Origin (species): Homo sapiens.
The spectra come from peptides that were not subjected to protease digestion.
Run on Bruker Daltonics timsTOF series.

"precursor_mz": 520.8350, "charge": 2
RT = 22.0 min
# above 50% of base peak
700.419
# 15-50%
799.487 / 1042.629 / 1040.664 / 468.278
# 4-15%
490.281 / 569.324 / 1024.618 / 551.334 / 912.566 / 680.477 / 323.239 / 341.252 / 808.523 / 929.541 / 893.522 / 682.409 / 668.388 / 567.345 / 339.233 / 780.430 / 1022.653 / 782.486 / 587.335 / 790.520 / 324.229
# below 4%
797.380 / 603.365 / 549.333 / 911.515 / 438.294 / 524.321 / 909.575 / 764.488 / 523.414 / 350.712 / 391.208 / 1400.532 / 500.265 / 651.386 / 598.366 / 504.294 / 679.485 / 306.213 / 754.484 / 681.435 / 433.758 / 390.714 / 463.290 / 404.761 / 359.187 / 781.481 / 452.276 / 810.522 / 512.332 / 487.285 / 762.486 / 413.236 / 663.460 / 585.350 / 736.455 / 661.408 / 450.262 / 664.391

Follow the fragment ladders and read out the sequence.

The neutral mass is 1039.655 Da for the 2+ precursor at m/z 520.8350.

y series, reading in from the C-terminus, initial value water plus a proton (19.018):
y? 490.281: +471.263 = a gap, not read here
y? 603.365: +113.084 = L/I
y? 700.419: +97.054 = P
y? 799.487: +99.068 = V
y? 912.566: +113.079 = L/I
Last y ion to MH+: 128.10 = K

b series, N-terminal residue first, counted from a proton (1.007):
b? 341.252: +340.245 = a gap, not read here
b? 679.485: +338.233 = a gap, not read here
b? 808.523: +129.038 = E
b? 909.575: +101.052 = T
From the last b ion to the whole peptide (MH+ - H2O): 113.08 = L/I

The complement of y 490.281 lies 128.10 from b 679.485: K

Peptide matched to the spectrum: KLVPLKETI, computed mass 1039.664 Da. The mass differences alone cannot distinguish L from I.

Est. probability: 99%
Fragment annotation: 490.281 = y4; 603.365 = y5; 700.419 = y6; 350.712 = y6²⁺; 799.487 = y7; 912.566 = y8; 341.252 = b3; 679.485 = b6; 808.523 = b7; 404.761 = b7²⁺; 909.575 = b8; 585.350 = y5-H2O; 682.409 = y6-H2O; 781.481 = y7-H2O; 323.239 = b3-H2O; 324.229 = b3-NH3; 790.520 = b7-H2O; 1040.664 = parent; 339.233 = int. PLK; 359.187 = int. KET; 468.278 = int. PLKE; 569.324 = int. PLKET